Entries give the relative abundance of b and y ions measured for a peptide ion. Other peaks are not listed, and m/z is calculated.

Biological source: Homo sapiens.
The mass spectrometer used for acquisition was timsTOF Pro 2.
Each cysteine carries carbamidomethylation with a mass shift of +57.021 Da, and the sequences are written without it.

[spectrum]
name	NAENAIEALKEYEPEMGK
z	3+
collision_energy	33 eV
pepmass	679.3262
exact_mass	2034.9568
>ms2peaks
(315.1299,1.000) <b3>
(335.1747,0.369) <y3>
(500.2100,0.234) <b5>
(561.2701,0.406) <y5>
(612.3025,0.294) <y10 2+>
(613.2940,0.243) <b6>
(647.8210,0.047) <y11 2+>
(690.3127,0.276) <y6>
(712.3423,0.215) <y12 2+>
(742.3366,0.201) <b7>
(768.8843,0.561) <y13 2+>
(804.4029,0.425) <y14 2+>
(813.3737,0.271) <b8>
(853.3760,0.248) <y7>
(861.4244,0.794) <y15 2+>
(916.9222,0.299) <b16 2+>
(925.9457,0.551) <y16 2+>
(926.4578,0.351) <b9>
(945.4329,0.210) <b17 2+>
(961.4642,0.790) <y17 2+>
(982.4186,0.355) <y8>
(1110.5135,0.355) <y9>
(1183.5953,0.103) <b11>
(1223.5977,0.173) <y10>
(1346.6587,0.051) <b12>
(1423.6774,0.145) <y12>
(1475.7013,0.196) <b13>

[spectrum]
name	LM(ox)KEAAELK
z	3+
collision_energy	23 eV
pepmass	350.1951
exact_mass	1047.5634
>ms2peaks
(330.6729,0.500) <b6 2+>
(389.2395,0.981) <y3>
(395.1942,0.519) <b7 2+>
(460.2766,0.528) <y4>
(468.2469,0.454) <y8 2+>
(660.3385,0.435) <b6>
(660.3563,0.287) <y6>
(789.3811,1.000) <b7>

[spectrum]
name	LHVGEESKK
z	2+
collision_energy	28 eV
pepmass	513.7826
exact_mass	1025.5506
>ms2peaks
(251.1503,0.259) <b2>
(350.2187,0.250) <b3>
(362.2398,0.621) <y3>
(536.2827,0.405) <b5>
(677.3464,0.388) <y6>
(776.4149,1.000) <y7>

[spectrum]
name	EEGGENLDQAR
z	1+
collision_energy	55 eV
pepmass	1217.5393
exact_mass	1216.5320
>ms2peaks
(374.2146,0.162) <y3>
(602.3256,0.676) <y5>
(616.2209,1.000) <b6>
(716.3686,0.554) <y6>
(844.3319,0.567) <b8>
(959.4541,0.297) <y9>
(1088.4967,0.811) <y10>

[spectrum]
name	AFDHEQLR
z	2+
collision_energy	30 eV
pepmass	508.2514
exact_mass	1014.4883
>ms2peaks
(219.1128,0.249) <b2>
(288.2030,0.211) <y2>
(334.1397,0.078) <b3>
(416.2616,0.130) <y3>
(471.1987,0.238) <b4>
(545.3042,0.521) <y4>
(600.2413,0.105) <b5>
(682.3631,0.523) <y5>
(728.2998,0.072) <b6>
(797.3900,1.000) <y6>
(841.3839,0.086) <b7>
(944.4584,0.130) <y7>

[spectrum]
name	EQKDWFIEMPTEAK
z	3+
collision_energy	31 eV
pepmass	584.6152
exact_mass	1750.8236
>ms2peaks
(218.1499,0.220) <y2>
(258.1085,0.096) <b2>
(273.1501,0.070) <y5 2+>
(338.6703,0.299) <y6 2+>
(344.1585,0.206) <b5 2+>
(347.1925,0.122) <y3>
(386.2034,0.107) <b3>
(417.6927,0.203) <b6 2+>
(448.2402,0.112) <y4>
(459.7337,0.105) <y8 2+>
(501.2303,0.077) <b4>
(533.2679,0.089) <y9 2+>
(538.7560,0.344) <b8 2+>
(545.2930,1.000) <y5>
(604.2762,0.138) <b9 2+>
(676.3334,0.421) <y6>
(687.3097,0.257) <b5>
(747.8685,0.107) <y12 2+>
(805.3760,0.962) <y7>
(834.3781,0.357) <b6>
(918.4601,0.140) <y8>
(947.4622,0.131) <b7>
(1065.5286,0.061) <y9>
(1076.5048,0.086) <b8>
(1207.5452,0.023) <b9>
(1251.6078,0.082) <y10>

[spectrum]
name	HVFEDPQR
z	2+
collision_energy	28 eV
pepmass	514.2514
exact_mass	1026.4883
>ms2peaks
(237.1346,0.093) <b2>
(384.2030,0.081) <b3>
(400.2303,0.245) <y3>
(513.2456,0.089) <b4>
(515.2573,0.262) <y4>
(628.2725,0.272) <b5>
(644.2998,0.114) <y5>
(725.3253,0.101) <b6>
(791.3682,1.000) <y6>
(853.3839,0.057) <b7>
(890.4366,0.213) <y7>

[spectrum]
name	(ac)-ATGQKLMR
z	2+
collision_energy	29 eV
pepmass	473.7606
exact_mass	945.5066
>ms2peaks
(272.1241,0.249) <b3>
(306.1594,0.490) <y2>
(400.1827,0.149) <b4>
(419.2435,0.475) <y3>
(547.3384,0.793) <y4>
(641.3617,0.169) <b6>
(675.3970,0.257) <y5>
(732.4185,0.249) <y6>
(772.4022,0.169) <b7>
(833.4662,1.000) <y7>

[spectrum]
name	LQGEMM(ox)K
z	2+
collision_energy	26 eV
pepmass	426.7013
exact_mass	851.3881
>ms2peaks
(242.1499,0.254) <b2>
(294.1482,0.425) <y2>
(425.1887,0.464) <y3>
(428.2140,0.321) <b4>
(554.2313,0.287) <y4>
(559.2545,0.414) <b5>
(611.2527,1.000) <y5>
(739.3113,0.630) <y6>